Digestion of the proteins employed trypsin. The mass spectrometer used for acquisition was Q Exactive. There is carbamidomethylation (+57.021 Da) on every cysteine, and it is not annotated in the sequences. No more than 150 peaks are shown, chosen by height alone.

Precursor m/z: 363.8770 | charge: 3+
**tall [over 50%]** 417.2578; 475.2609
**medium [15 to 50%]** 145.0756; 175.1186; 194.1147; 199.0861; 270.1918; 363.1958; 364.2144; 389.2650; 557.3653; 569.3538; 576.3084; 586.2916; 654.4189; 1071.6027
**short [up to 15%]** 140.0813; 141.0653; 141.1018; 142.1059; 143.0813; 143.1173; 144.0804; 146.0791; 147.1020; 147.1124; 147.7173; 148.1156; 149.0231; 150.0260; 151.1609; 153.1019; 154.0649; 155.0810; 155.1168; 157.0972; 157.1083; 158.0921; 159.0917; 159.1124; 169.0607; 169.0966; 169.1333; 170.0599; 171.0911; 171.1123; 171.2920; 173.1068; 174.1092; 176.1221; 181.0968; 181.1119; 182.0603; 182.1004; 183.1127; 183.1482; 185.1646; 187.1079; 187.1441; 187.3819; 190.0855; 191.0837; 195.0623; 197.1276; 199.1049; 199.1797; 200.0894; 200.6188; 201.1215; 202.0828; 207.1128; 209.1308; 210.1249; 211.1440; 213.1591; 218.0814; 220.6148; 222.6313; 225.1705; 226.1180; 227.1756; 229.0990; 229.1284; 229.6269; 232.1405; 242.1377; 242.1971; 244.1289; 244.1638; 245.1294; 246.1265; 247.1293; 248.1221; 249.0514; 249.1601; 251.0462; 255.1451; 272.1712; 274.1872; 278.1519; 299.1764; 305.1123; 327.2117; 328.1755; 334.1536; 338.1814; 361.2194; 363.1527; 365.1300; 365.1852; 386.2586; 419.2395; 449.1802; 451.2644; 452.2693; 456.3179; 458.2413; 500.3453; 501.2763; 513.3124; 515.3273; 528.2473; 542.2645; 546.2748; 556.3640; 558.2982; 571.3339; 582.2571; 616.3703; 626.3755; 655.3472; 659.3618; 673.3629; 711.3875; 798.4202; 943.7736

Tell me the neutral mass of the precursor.
The calculation (m/z − 1.00728) × 3 returns 1088.609 Da.

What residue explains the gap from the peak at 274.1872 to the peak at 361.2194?
With a residue mass of 87.0320, serine (S) matches the gap of 87.0322.

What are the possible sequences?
{"RLFPTGGSVR": 0.99}

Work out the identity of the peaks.
417.26 b3 | 475.26 y5 | 389.27 a3 | 270.19 b2 | 576.31 y6 | 175.12 y1 | 361.22 y3 | 558.30 y6-18 | 274.19 y2 | 242.20 a2 | 157.11 y1-18 | 226.12 internal GSV-18 | 158.09 y1-17 | 229.13 y5-18^2 | 159.11 internal SV-28 | 673.36 y7 | 299.18 b5-18^2 | 176.12 y1 iso1 | 200.62 b3-17^2 | 711.39 b7-18 | 169.10 internal SV-18 | 187.11 internal SV | 181.11 y3^2 | 202.08 internal GGS | 798.42 b8-18 | 245.13 internal FP | 209.13 b3^2 | 244.13 internal GSV | 201.12 b3-17^2 iso1

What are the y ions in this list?
y1, y2, y3, y5, y6 and y7.

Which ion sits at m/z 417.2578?
Peak m/z 417.2578 -> b3: the first 3 residues (RLF), charge 1+.

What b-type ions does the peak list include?
b2 and b3.

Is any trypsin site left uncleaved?
After R1; 1 in total.